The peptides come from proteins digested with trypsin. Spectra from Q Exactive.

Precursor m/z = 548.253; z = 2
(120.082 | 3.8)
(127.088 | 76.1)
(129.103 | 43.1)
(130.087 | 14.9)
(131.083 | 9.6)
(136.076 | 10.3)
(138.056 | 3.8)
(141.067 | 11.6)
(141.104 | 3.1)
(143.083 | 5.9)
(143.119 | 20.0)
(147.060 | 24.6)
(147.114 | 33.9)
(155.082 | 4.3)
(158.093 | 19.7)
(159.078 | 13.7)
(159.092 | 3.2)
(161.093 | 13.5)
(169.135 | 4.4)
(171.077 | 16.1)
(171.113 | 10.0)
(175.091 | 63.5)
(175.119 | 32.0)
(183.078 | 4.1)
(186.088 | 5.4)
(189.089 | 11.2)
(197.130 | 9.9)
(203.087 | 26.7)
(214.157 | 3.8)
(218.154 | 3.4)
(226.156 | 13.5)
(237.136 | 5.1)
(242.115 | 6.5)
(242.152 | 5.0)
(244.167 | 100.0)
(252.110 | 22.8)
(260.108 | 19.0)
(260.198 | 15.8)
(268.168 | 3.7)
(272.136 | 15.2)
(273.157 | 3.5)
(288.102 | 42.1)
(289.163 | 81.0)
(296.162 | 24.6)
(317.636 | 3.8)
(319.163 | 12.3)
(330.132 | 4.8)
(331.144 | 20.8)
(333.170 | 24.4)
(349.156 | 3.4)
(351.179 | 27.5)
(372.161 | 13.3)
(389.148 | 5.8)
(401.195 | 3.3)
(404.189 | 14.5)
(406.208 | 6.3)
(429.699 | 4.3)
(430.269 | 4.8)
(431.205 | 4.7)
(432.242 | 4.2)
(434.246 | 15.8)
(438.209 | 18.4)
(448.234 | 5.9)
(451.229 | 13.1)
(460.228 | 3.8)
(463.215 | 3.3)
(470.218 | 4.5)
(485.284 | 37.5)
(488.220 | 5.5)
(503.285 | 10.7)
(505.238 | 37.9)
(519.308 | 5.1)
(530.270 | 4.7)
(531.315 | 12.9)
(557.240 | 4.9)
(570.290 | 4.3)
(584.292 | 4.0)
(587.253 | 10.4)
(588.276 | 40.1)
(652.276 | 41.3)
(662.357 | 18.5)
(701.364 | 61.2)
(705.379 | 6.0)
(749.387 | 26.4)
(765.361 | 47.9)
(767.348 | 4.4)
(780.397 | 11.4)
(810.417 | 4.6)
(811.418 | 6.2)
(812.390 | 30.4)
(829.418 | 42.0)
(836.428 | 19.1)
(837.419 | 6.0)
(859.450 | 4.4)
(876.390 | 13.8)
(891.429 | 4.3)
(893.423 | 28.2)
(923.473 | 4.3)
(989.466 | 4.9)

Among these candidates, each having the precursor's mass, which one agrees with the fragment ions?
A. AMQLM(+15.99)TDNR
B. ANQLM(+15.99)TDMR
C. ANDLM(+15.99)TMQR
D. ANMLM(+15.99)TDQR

A

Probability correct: 99%
Assigned peaks:
158.093: y1-NH3
175.091: a2
175.119: y1
203.087: b2
272.136: y2-NH3
289.163: y2
317.636: y5-H2O(2+)
331.144: b3
404.189: y3
438.209: y7-H2O(2+)
505.238: y4
588.276: y5-CH4SO
652.276: y5
701.364: y6-CH4SO
765.361: y6
829.418: y7-CH4SO
876.390: y7-NH3
893.423: y7